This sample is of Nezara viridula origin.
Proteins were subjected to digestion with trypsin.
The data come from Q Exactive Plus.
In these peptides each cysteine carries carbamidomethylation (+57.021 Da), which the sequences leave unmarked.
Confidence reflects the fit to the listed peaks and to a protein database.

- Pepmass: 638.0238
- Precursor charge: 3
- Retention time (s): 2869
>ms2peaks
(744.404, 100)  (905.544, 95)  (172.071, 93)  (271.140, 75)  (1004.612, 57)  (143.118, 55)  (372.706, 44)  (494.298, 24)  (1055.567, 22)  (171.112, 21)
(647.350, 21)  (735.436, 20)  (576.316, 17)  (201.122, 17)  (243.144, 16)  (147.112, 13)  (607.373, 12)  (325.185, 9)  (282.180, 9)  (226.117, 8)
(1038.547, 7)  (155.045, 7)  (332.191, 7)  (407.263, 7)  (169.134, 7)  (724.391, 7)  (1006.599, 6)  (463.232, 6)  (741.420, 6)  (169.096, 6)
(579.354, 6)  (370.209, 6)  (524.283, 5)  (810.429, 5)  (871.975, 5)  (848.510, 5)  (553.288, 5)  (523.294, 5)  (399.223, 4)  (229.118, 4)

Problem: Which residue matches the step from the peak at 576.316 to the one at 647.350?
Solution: Taking the difference yields 71.034, in agreement with alanine (A), residue mass 71.037.

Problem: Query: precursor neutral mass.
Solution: 1911.050 Da, from (m/z − 1.00728) × 3.

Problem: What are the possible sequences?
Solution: GIEVDKVSLNLPALMNAK (confidence 99%)

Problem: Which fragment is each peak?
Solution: 143.118 = a2 | 147.112 = y1 | 169.096 = internal PA | 171.112 = b2 | 201.122 = y2-NH3 | 229.118 = internal EV | 282.180 = internal LPA | 325.185 = internal NLP | 332.191 = y3 | 372.706 = y7++ | 399.223 = b4 | 463.232 = y4 | 576.316 = y5 | 647.350 = y6 | 724.391 = b7-NH3 | 744.404 = y7 | 810.429 = b8-H2O | 1038.547 = b10-NH3 | 1055.567 = b10

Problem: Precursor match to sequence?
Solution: Theoretical m/z 638.0239; mass error -0.2 ppm.

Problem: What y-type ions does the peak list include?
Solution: y1, y3, y4, y5, y6 and y7.